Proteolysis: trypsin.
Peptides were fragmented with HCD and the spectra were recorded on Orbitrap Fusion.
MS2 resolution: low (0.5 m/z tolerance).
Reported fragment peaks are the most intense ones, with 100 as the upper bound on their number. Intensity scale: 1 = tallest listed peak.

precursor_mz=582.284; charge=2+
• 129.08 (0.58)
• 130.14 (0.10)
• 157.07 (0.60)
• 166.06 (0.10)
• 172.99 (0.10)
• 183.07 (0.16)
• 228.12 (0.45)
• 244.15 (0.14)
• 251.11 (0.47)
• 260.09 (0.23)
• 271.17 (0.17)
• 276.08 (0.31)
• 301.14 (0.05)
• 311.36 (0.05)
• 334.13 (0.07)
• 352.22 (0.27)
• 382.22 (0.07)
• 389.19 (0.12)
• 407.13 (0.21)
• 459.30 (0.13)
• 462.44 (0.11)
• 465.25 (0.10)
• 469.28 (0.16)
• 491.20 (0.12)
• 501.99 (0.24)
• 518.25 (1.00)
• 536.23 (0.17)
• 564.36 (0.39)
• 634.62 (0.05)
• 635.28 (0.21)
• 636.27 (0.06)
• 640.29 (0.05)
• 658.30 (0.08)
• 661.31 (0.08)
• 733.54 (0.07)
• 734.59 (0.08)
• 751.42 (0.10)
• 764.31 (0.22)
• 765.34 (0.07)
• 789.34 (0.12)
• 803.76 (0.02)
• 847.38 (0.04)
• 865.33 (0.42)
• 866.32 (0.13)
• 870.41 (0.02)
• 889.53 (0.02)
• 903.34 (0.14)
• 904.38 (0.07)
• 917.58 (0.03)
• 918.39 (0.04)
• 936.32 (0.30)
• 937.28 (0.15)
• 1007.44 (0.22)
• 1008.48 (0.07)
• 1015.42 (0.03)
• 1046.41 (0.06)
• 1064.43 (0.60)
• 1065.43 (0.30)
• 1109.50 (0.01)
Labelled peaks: 276.08 [y2], 407.13 [y3], 536.23 [y4], 635.28 [y5], 764.31 [y6], 865.33 [y7], 936.32 [y8], 1007.44 [y9], 1064.43 [y10], 157.07 [b2], 228.12 [b3], 389.19 [y3-H2O], 847.38 [y7-H2O], 918.39 [y8-H2O], 1046.41 [y10-H2O], 382.22 [b5-H2O], 870.41 [b9-H2O], 129.08 [a2], 271.17 [a4], 636.27 [y5 iso1], 765.34 [y6 iso1], 866.32 [y7 iso1], 937.28 [y8 iso1], 1008.48 [y9 iso1], 1065.43 [y10 iso1]
Possible identities: {"VGAATEVEMKE": 0.99}
Elemental formula: C48H82N12O19S
Intensity explained: 53%
Cleavages seen: 9 of 10
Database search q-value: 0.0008
Neutral mass: 1162.553 Da
Cleavage: one end was not made by the enzyme